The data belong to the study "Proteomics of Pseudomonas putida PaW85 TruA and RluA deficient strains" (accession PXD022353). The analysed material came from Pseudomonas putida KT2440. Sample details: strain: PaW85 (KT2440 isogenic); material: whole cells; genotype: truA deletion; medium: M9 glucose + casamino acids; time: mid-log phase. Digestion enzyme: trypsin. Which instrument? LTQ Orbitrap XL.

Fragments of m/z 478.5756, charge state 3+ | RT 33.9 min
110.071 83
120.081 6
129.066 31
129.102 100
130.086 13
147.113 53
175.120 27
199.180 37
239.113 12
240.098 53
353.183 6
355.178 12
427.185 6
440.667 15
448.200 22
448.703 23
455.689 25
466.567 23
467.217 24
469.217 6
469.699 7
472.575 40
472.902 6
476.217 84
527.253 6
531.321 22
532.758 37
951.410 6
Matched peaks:
y1: 147.113
y4: 527.253
y8++: 476.217
y9++: 532.758
y1-H2O: 129.102
y1-NH3: 130.086
y8-H2O++: 467.217
b2-H2O: 239.113
b2-NH3: 240.098
b3-NH3: 353.183
precursor-H2O+++: 472.575
precursor-NH3+++: 472.902
immonium H: 110.071
Peptide call: QQIITADHDQHK, 90%
Elemental formula: C60H96N20O21 | Matched intensity: 66% | Backbone bonds with an ion: 4 of 11 | Neutral mass: 1432.705 Da